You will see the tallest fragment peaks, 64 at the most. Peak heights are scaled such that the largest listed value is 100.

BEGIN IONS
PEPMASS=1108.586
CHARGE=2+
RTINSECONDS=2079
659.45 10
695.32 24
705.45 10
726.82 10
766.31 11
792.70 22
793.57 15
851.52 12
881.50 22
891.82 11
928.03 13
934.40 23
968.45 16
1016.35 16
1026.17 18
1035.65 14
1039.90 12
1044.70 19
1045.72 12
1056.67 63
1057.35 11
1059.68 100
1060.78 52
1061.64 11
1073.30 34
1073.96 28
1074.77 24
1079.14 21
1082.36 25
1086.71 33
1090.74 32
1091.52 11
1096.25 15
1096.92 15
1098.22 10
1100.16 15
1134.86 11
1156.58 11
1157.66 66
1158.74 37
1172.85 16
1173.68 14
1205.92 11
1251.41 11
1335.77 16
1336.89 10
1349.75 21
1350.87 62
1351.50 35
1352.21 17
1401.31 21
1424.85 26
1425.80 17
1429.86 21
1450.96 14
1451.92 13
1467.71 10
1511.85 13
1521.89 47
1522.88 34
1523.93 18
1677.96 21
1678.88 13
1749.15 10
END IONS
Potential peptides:
  AHASTAGVADYLPAVSGFLIQK, probability 0.99
Bonds covered: 10 of 21 | Protein match: Phosphoglycerate kinase (pgk, A0ABT5URA6) | Position in protein: 154-175 | Protein's organism: Eubacterium limosum | Observed mass: 2215.157 Da
Interpreted peaks: [(705.45, "y6"), (1059.68, "y10"), (1172.85, "y11"), (1335.77, "y12"), (1450.96, "y13"), (1521.89, "y14"), (1677.96, "y16"), (1749.15, "y17"), (1073.30, "y21 2+"), (695.32, "b8"), (766.31, "b9"), (881.50, "b10"), (1157.66, "b12"), (1424.85, "b15"), (1511.85, "b16"), (1060.78, "y10 13C"), (1158.74, "b12 13C"), (1173.68, "y11 13C"), (1336.89, "y12 13C"), (1425.80, "b15 13C"), (1451.92, "y13 13C"), (1522.88, "y14 13C"), (1678.88, "y16 13C")]

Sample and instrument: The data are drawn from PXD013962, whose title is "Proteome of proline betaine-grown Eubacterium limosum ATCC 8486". The sample under study is from Eubacterium limosum. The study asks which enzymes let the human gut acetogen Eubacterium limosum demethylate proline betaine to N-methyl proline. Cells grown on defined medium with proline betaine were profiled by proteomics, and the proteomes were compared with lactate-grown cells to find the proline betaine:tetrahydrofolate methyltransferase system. Recorded for this sample: strain: ATCC 8486; material: cells; medium: defined medium with 50 mM proline betaine; treatment: growth substrate proline betaine. Proteins were subjected to digestion with trypsin. Data were collected on Orbitrap Fusion. The fragment scans are low resolution (about ±0.5 m/z).